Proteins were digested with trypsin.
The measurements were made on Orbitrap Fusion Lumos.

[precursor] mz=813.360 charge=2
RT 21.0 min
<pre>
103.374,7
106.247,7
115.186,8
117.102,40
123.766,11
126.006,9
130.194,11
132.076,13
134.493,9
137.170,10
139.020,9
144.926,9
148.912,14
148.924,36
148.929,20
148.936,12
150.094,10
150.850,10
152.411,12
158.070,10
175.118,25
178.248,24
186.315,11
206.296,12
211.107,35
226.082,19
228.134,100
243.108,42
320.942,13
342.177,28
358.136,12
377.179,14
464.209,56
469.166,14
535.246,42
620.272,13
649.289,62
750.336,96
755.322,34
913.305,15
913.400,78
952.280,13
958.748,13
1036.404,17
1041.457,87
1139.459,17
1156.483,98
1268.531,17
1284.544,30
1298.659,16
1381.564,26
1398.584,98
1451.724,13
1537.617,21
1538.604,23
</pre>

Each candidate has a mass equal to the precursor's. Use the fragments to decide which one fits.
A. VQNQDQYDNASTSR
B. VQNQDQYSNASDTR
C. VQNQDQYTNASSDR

The answer is C, VQNQDQYTNASSDR. Matches among the b and y ions: 9 for A, 9 for B and 13 for C.

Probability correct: 99%
Marked peaks: y1 175.118 | y3 377.179 | y4 464.209 | y5 535.246 | y6 649.289 | y7 750.336 | y8 913.400 | y9 1041.457 | y10 1156.483 | y11 1284.544 | y12 1398.584 | b2 228.134 | b3 342.177 | y10-NH3 1139.459 | y12-NH3 1381.564 | b2-NH3 211.107 | int(QN) 243.108 | int(NQD) 358.136